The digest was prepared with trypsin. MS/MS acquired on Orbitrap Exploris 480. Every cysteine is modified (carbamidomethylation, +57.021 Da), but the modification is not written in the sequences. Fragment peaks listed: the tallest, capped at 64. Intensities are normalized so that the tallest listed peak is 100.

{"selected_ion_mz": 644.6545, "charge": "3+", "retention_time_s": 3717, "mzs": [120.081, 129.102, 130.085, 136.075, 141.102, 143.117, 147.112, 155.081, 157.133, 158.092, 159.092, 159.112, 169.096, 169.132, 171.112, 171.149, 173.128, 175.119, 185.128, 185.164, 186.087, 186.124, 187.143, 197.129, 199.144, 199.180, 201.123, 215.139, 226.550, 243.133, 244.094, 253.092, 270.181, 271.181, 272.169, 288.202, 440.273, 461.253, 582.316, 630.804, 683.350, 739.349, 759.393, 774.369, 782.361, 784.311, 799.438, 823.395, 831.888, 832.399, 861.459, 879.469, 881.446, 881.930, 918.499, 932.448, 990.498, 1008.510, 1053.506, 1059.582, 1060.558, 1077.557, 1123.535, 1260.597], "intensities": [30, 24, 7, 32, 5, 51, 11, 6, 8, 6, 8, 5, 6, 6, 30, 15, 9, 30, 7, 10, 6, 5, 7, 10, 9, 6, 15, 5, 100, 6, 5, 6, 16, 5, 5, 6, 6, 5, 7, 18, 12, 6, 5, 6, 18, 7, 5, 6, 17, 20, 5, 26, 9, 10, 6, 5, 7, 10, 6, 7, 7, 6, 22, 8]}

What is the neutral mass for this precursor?
1930.942 Da, obtained as 3 × (m/z − 1.00728).

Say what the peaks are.
136.08 (immonium Y), 143.12 (a(2)), 158.09 (y(1)-NH3), 169.13 (int. PV-CO), 171.11 (b(2)), 171.15 (int. VV-CO), 173.13 (int. VT-CO), 175.12 (y(1)), 197.13 (int. PV), 199.14 (int. VV), 201.12 (int. VT), 253.09 (int. HD), 270.18 (b(3)), 271.18 (y(2)-NH3), 288.20 (y(2)), 630.80 (y(10)^2), 683.35 (y(5)), 782.36 (y(13)^2), 831.89 (y(14)^2), 861.46 (y(7)-H2O), 879.47 (y(7)), 990.50 (y(8)-H2O), 1008.51 (y(8)), 1123.54 (y(9)), 1260.60 (y(10))

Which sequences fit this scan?
GLVVSSEHDEPVTMYLR
Match probability: 99%

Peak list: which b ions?
b2 and b3.

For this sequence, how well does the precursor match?
The computed m/z is 644.6559; the error is therefore -2.2 ppm.

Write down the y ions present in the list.
y1, y2, y5, y7, y8, y9, y10, y13 and y14.

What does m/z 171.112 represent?
Assignment for m/z 171.112: b(2), i.e. the first 2 residues (GL), charge 1+.